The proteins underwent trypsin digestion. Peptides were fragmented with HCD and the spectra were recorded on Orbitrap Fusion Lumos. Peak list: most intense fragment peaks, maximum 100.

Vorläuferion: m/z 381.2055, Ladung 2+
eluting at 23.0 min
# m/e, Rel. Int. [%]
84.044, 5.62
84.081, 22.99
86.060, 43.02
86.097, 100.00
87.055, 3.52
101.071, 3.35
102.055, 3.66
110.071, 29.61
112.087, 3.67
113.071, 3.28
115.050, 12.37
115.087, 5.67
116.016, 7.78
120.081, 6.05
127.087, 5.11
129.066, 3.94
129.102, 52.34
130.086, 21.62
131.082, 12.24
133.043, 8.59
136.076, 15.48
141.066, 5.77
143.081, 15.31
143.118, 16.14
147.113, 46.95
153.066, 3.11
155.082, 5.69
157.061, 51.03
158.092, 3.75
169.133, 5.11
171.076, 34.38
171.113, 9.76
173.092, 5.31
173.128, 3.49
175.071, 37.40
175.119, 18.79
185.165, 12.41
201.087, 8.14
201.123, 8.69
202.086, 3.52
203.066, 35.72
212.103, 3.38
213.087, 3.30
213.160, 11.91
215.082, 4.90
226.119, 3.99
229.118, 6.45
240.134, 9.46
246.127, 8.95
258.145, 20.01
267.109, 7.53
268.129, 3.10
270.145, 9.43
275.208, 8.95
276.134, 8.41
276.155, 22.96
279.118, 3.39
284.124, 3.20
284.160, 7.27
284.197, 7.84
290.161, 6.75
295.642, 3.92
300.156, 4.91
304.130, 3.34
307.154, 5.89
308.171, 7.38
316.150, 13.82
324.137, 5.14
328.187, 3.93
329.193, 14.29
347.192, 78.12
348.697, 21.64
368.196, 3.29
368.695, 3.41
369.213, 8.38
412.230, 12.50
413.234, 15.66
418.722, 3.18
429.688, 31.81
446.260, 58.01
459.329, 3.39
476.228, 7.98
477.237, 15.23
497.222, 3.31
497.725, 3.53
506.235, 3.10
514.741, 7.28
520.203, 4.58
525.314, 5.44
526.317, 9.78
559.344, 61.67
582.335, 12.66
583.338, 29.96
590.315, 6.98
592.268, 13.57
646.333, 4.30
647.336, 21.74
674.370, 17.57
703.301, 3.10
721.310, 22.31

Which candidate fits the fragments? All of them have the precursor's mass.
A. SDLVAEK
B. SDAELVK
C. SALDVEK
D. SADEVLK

Option A, SDLVAEK.

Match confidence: high
Peaks accounted for: Imm-E-H2O 84.044 | Imm-K-NH3 84.081 | Imm-L/I 86.097 | Imm-E 102.055 | y1-H2O 129.102 | y1-NH3 130.086 | y1 147.113 | a2 175.071 | b2 203.066 | y2-H2O 258.145 | y2 276.155 | internal LVA 284.197 | internal VAE 300.156 | b3 316.150 | internal DLV 328.187 | y3 347.192 | y4 446.260 | y5 559.344 | y6 674.370